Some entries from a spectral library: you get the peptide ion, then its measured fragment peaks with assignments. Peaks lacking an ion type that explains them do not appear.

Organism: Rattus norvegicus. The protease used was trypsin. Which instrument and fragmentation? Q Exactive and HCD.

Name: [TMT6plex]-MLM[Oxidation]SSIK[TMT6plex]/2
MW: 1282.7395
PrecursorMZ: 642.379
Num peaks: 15
230.170 339 cleaved tag
333.216 79 a1
361.210 140 b1
376.275 134 y1
446.299 55 a2
474.295 70 b2
489.359 33 y2
557.331 32 b3-CH4SO
576.390 57 y3
610.377 999 precursor-CH4SO^2
663.422 59 y4
731.395 62 b5-CH4SO
746.461 73 y5-CH4SO
844.479 15 b6-CH4SO
859.544 78 y6-CH4SO
Assignment confidence: confident

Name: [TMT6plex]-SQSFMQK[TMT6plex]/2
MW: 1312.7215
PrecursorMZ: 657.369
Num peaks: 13
230.170 999 cleaved tag
289.207 87 a1
317.202 186 b1
376.276 284 y1
417.266 71 a2
445.261 155 b2
504.335 75 y2
532.292 88 b3
635.375 100 y3
679.361 120 b4
810.402 90 b5
869.475 91 y5
938.461 70 b6
Assignment confidence: confident

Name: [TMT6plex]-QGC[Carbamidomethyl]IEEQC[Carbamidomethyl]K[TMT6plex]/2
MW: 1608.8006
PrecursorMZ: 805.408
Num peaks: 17
230.170 999 cleaved tag
330.234 158 a1
358.228 209 b1
376.275 196 y1
536.305 205 y2
547.286 68 a3
575.280 92 b3
660.371 48 a4
664.364 223 y3
688.363 52 b4
793.404 85 y4
796.403 69 precursor-H2O^2
796.895 166 precursor-NH3^2
817.408 81 b5
922.445 70 y5
946.445 208 b6
1252.577 304 y8
Assignment confidence: confident

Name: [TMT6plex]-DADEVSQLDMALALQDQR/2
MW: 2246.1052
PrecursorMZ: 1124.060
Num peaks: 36
175.119 184 y1
230.170 270 cleaved tag
286.151 111 y2-NH3
303.177 999 y2
345.197 286 b1
388.239 84 a2
416.234 90 b2
531.261 569 b3
546.265 51 y4
632.309 92 a4
659.349 57 y5
660.304 457 b4
730.384 98 y6
731.376 73 a5
759.372 335 b5
828.393 64 b6-H2O
843.469 68 y7
846.402 105 b6
914.503 72 y8
956.450 72 b7-H2O
974.461 149 b7
1045.546 390 y9
1087.549 71 b8
1115.053 82 precursor-H2O^2
1160.573 130 y10
1202.574 292 b9
1273.660 87 y11
1333.617 89 b10
1401.705 55 y12
1404.652 112 b11
1488.747 229 y13
1517.730 79 b12
1587.818 97 y14
1588.786 62 b13
1716.856 127 y15
1902.926 73 y17
Assignment confidence: confident

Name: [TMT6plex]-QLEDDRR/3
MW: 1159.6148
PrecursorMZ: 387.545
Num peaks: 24
102.055 79 immonium E
112.087 98 immonium R-NH3
158.092 34 y1-NH3
166.114 536 y2^2
175.119 358 y1
215.114 112 y3-NH3^2
223.627 999 y3^2
230.170 158 cleaved tag
272.135 37 y4-H2O^2
281.141 93 y4^2
314.193 96 y2-NH3
330.234 118 a1
331.220 51 y2
358.228 434 b1
402.204 47 y6^2
429.220 61 y3-NH3
443.318 39 a2
471.312 151 b2
544.247 59 y4-NH3
600.355 91 b3
673.289 42 y5-NH3
715.382 233 b4
786.375 40 y6-NH3
830.410 48 b5
Assignment confidence: confident

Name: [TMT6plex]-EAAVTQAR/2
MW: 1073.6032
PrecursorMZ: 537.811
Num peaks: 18
101.071 111 immonium Q
112.087 76 immonium R-NH3
158.092 218 y1-NH3
175.119 608 y1
229.130 125 y2-NH3
230.113 94 int TQ
230.170 999 cleaved tag
331.218 498 a1
359.212 731 b1
430.249 167 b2
501.287 441 b3
528.807 82 precursor-H2O^2
600.355 417 b4
645.369 78 y6
683.392 100 b5-H2O
701.402 224 b5
716.411 885 y7
829.461 123 b6
Assignment confidence: confident